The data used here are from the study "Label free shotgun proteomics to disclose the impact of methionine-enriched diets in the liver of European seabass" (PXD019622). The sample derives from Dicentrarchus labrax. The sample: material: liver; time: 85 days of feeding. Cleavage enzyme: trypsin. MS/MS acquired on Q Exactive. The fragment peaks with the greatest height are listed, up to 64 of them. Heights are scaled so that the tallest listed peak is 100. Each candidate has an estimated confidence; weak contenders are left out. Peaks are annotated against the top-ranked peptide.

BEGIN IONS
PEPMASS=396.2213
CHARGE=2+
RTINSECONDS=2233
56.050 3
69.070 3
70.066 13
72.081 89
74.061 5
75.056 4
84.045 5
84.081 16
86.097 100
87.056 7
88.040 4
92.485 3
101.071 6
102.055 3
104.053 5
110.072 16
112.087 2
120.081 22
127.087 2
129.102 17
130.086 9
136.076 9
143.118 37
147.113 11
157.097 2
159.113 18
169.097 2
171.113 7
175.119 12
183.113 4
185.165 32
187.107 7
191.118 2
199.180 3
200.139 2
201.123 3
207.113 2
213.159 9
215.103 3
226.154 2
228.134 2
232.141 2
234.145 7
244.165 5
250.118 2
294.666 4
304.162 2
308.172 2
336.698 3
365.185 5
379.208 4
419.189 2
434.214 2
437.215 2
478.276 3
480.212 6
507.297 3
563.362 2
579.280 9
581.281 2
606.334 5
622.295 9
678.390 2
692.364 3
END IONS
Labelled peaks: imm(V) 72.081; imm(K-NH3) 84.081; imm(L/I) 86.097; imm(D) 88.040; imm(M) 104.053; y1-H2O 129.102; y1-NH3 130.086; y1 147.113; a2 185.165; int(VD-CO) 187.107; b2 213.159; int(VD) 215.103; y2 234.145; y3 365.185; y4 480.212; y5 579.280; y6 692.364
Peptide call: VLVDMSK
Confidence: 99%
PTMs: none; Elemental formula: C34H62N8O11S; Theoretical neutral mass: 790.4259 Da; Precursor mass error: +2.7 ppm; Matched intensity: 56%; Bond coverage: 6 of 6